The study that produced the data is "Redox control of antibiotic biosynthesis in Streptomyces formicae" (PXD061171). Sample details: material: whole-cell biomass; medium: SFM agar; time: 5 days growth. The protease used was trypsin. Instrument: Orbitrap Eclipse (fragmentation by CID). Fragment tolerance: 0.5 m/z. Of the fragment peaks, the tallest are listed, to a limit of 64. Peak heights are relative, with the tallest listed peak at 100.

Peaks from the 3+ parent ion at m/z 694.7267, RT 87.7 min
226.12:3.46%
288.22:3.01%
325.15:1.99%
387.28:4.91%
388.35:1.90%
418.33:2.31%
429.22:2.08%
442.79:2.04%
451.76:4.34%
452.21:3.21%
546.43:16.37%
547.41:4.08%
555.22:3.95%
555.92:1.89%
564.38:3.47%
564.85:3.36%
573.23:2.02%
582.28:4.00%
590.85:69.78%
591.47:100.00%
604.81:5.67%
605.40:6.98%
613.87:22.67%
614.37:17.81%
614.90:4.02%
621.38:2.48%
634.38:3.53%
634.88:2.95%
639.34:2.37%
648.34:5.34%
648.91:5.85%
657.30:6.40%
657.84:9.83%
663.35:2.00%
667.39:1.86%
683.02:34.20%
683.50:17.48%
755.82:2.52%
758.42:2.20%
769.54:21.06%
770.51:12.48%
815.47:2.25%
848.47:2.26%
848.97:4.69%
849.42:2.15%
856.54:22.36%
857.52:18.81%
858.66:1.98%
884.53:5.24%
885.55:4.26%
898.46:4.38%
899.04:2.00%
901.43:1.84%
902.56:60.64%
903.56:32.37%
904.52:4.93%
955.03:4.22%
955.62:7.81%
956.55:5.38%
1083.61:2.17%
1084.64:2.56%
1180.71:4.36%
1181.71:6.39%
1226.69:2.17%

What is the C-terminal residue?
Arginine, i.e. R.

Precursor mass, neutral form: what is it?
Subtract 1.00728 from the m/z and multiply the result by 3: 2081.158 Da.

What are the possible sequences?
1) (+304.21)-IQPDGSPQVSPVWVLR, probability 0.99

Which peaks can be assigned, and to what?
- y2, 288.22
- y3, 387.28
- y6, 769.54
- y7, 856.54
- y8, 955.62
- y9, 1083.61
- y10, 1180.71
- y10^2, 590.85
- y11^2, 634.38
- b1, 418.33
- b2, 546.43
- b4, 758.42
- b5, 815.47
- b6, 902.56
- b8^2, 564.38
- b9, 1226.69
- b9^2, 613.87
- b10^2, 657.84
- b13^2, 848.47
- b6-H2O, 884.53
- b2 M+1, 547.41
- y6 M+1, 770.51
- b6 M+1, 903.56
- y8 M+1, 956.55

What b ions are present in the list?
b1, b2, b4, b5, b6, b8, b9, b10 and b13.